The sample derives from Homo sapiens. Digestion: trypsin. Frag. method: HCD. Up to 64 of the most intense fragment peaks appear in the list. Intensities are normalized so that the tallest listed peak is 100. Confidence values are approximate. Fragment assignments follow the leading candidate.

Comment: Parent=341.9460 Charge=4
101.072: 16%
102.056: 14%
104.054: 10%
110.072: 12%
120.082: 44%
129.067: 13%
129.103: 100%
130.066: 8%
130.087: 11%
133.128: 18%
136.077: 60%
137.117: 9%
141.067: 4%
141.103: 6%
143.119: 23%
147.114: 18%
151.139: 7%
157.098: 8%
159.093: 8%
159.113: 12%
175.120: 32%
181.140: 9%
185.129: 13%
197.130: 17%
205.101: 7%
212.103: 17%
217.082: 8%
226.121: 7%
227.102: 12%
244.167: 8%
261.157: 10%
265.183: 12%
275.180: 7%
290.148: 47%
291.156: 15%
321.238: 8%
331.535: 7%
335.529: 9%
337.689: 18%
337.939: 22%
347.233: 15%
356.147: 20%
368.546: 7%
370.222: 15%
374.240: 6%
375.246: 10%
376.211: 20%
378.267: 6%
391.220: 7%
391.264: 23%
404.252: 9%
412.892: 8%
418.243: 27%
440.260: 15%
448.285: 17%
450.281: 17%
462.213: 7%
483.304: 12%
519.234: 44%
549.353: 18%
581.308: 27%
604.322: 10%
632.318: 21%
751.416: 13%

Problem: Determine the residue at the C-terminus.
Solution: It is arginine (R).

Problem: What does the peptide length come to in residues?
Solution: 11 amino acid residues.

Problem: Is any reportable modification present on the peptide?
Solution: No.

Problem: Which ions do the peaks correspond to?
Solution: 136.077 Imm-Y, 290.148 y2, 175.120 y1, 418.243 y3, 581.308 y4, 337.939 parent-NH3++++ isotope, 376.211 y6++, 356.147 b3-NH3, 337.689 parent-NH3++++, 440.260 y7++, 291.156 y4++, 102.056 Imm-E, 751.416 y6, 227.102 b2-NH3, 412.892 y10+++, 331.535 y8+++, 226.121 b2-H2O

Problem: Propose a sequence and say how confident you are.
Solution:
1) KDELKGIYKDR, 99%

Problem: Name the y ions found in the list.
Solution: y1, y2, y3, y4, y6, y7, y8 and y10.

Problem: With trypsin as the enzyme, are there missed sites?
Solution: Number missed: 3, directly after K1, K5 and K9.

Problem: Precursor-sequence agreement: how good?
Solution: m/z (calc) = 341.9438; error = +6.5 ppm.

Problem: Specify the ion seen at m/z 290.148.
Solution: That peak, m/z 290.148, is y2: the last 2 residues (DR), charge 1+.